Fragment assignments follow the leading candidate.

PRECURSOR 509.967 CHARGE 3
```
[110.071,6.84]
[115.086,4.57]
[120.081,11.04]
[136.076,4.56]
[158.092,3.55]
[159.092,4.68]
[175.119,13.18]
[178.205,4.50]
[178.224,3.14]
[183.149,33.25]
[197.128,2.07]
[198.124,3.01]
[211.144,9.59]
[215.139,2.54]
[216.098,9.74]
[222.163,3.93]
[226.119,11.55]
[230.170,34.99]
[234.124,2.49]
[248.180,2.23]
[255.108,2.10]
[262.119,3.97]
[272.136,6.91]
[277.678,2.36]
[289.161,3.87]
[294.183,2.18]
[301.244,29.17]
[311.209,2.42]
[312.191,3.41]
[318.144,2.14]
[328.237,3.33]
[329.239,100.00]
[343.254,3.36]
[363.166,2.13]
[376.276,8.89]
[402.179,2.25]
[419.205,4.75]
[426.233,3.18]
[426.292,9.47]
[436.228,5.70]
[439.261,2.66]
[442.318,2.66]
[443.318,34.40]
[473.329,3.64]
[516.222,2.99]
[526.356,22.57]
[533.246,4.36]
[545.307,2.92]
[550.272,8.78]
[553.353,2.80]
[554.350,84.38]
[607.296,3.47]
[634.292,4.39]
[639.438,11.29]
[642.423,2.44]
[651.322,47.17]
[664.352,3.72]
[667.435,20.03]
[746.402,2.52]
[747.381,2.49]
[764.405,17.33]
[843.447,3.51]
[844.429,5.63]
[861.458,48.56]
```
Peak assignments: 120.081 immonium F, 158.092 y1-NH3, 175.119 y1, 183.149 int(LP-CO), 197.128 int(IT-H2O), 198.124 int(PQ-CO), 211.144 int(LP), 215.139 int(IT), 216.098 int(TN), 226.119 int(PQ), 230.170 tag ion, 234.124 int(NF-CO), 262.119 int(NF), 272.136 y2-NH3, 289.161 y2, 294.183 int(PIT-H2O), 301.244 a1, 312.191 int(PIT), 329.239 b1, 363.166 int(TNF), 419.205 y3-NH3, 426.233 int(PITN), 426.292 b2, 436.228 y3, 526.356 a3, 533.246 y4-NH3, 550.272 y4, 554.350 b3, 634.292 y5-NH3, 639.438 a4, 651.322 y5, 667.435 b4, 747.381 y6-NH3, 764.405 y6, 843.447 y7-H2O, 844.429 y7-NH3, 861.458 y7
Call: [+229.1629]-VPQLPITNFNR 99%
Formula: C67[13C]4H115N18[15N]O18 | Theoretical neutral mass: 1526.8772 Da | Matched intensity: 83% | Bond coverage: 10 of 10 | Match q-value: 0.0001 | Source protein: Filamin-C (Flnc, Q8VHX6) | Protein positions: 174-184 | Species: Mus musculus | Observed mass: 1526.879 Da | Stretches of unproven order: none

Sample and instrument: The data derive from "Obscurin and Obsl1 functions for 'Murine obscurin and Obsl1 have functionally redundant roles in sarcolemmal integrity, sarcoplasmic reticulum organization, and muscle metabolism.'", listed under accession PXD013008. Source organism: Mus musculus. Sample details: run type: fraction series; material: soleus muscle. Enzymatic digestion was performed using trypsin. Instrument = LTQ Orbitrap Elite; fragmentation = HCD.